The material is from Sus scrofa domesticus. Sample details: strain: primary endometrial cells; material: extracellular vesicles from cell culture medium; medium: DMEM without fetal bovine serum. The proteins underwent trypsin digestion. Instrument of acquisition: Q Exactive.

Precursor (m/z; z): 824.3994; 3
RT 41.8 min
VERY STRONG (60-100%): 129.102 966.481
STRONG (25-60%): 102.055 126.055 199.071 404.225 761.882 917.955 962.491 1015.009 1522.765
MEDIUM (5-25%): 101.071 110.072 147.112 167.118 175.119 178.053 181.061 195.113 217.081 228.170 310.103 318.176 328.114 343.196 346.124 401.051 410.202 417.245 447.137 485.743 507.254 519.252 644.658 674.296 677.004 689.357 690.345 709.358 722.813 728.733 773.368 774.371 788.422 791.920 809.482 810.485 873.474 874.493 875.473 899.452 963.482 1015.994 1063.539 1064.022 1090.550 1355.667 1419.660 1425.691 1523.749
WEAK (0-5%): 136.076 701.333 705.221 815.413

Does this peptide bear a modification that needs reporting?
Yes, specifically acetylation on the N-terminus.

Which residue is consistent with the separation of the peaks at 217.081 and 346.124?
With a residue mass of 129.043, glutamate (E) matches the gap of 129.043.

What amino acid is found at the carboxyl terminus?
That is arginine (R).

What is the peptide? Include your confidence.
{"[+42.0106]-SSEPPPPSQPPTHQSSVGLDTQR": 0.99}

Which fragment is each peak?
175.12 = y1+ +R, 404.23 = y3+ +TQ, 519.25 = y4+ +D, 689.36 = y6+ +GL, 788.42 = y7+ +V, 962.49 = y9+ +SS, 1090.55 = y10+ +Q, 1522.77 = y14+, 761.88 = y14++, 917.96 = y17++ +PSQ, 966.48 = y18++ +P, 1015.01 = y19++ +P, 1063.54 = y20++ +P, 709.36 = y20+++, 217.08 = b2+ +[+42.0106]-SS, 346.12 = b3+ +E, 199.07 = b2-H2O+, 328.11 = b3-H2O+, 102.06 = a1+, 167.12 = int(PP-CO), 195.11 = int(PP), 410.20 = int(PPSQ), 507.25 = int(PPPSQ), 101.07 = Imm-Q, 110.07 = Imm-H